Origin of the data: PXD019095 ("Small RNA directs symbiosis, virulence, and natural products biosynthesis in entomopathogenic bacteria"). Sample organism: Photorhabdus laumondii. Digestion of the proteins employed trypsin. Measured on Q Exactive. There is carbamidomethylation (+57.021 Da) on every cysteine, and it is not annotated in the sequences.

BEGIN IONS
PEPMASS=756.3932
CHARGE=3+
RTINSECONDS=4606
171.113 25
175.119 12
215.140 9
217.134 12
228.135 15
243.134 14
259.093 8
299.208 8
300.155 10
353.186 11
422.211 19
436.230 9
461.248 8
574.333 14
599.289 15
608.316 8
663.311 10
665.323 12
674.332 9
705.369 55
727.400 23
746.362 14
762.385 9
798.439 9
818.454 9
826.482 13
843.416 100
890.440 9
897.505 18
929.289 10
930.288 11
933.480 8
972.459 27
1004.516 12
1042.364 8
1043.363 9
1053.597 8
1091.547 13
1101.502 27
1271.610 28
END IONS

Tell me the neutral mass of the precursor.
It is 2266.158 Da, since (m/z − 1.00728) × 3 gives that value.

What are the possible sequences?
{"VAGVSAIEVAVGLEEPFYNFR": 0.99}

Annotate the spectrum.
171.11 b2
175.12 y1
215.14 int IE-CO
228.14 b3
243.13 int IE
259.09 int EE
300.16 int EVA
422.21 y6++
436.23 y3
599.29 y4
727.40 b8
746.36 y5
762.39 y13-NH3++
843.42 y6
897.51 b10
972.46 y7
1053.60 b12
1101.50 y8
1271.61 y10

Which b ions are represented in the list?
b2, b3, b8, b10 and b12.

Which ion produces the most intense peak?
m/z 843.416 is identified as y6, representing the last 6 residues (PFYNFR), charge 1+.